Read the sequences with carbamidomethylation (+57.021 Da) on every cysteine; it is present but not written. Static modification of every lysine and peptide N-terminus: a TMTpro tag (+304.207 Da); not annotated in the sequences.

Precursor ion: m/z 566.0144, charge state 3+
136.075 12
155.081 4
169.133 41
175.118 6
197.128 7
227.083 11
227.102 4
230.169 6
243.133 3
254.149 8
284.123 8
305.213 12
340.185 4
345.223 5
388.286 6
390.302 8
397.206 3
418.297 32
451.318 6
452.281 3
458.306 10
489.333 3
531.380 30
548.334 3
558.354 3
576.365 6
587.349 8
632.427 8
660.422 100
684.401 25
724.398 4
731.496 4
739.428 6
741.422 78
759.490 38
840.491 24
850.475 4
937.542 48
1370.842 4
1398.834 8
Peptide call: ILEVPVGPELLGR
Confidence in the match: very strong
Not ruled out: nothing close
Mods: only the fixed ones
Calculated monoisotopic mass: 1695.0255 Da
Cleavages seen: 11 of 12
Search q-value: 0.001
Order taken from the database: L11-G12
What each peak is: 175.118 [y1]; 345.223 [y3]; 458.306 [y4]; 587.349 [y5]; 684.401 [y6]; 741.422 [y7]; 840.491 [y8]; 937.542 [y9]; 418.297 [b1]; 531.380 [b2]; 660.422 [b3]; 759.490 [b4]; 724.398 [y7-17]; 390.302 [a1]; 632.427 [a3]; 731.496 [a4]; 155.081 [internal GP]; 169.133 [internal VP-28]; 197.128 [internal VP]; 227.102 [internal PE]; 243.133 [internal LE]; 254.149 [internal PVG]; 284.123 [internal GPE]; 340.185 [internal PEL]; 397.206 [internal GPEL]; 305.213 [whole tag]

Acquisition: The sample was digested using trypsin. Data acquired on Orbitrap Exploris 480. Multiply charged fragments may be listed at their singly charged m/z, since the data were charge-deconvoluted.